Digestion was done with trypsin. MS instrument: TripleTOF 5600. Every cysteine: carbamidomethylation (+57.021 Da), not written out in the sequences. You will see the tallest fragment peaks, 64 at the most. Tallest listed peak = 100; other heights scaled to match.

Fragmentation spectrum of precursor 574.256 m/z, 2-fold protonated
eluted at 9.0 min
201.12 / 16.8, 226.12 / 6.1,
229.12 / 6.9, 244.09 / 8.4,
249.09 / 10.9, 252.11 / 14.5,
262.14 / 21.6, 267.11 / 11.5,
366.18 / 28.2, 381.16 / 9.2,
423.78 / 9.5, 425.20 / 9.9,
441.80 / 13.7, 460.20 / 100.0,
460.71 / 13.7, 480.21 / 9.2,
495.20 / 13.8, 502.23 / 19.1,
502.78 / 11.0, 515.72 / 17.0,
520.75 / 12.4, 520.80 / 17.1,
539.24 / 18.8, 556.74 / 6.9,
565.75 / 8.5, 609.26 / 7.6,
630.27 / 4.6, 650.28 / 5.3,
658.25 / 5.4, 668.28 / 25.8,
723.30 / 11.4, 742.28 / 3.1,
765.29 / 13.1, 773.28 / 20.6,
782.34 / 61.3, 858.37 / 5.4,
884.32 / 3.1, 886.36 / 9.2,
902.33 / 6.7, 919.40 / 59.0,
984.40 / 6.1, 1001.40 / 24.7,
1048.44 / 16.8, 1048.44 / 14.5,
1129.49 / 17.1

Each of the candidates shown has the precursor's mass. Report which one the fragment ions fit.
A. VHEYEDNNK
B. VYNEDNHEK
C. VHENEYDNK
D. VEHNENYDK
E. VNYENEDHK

D
Tally of matched b and y ions: 4 for A, 2 for B, 8 for C, 15 for D and 2 for E.

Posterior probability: 0.99
Ion assignments: [(201.12, "a2"), (229.12, "b2"), (244.09, "internal NE"), (249.09, "internal EH-H2O"), (262.14, "y2"), (267.11, "internal EH"), (366.18, "b3"), (425.20, "y3"), (460.20, "y7++"), (480.21, "b4"), (515.72, "y8-H2O++"), (539.24, "y4"), (565.75, "prec-NH3++"), (609.26, "b5"), (650.28, "y5-H2O"), (668.28, "y5"), (723.30, "b6"), (765.29, "y6-NH3"), (782.34, "y6"), (858.37, "a7"), (886.36, "b7"), (919.40, "y7"), (1001.40, "b8"), (1048.44, "y8")]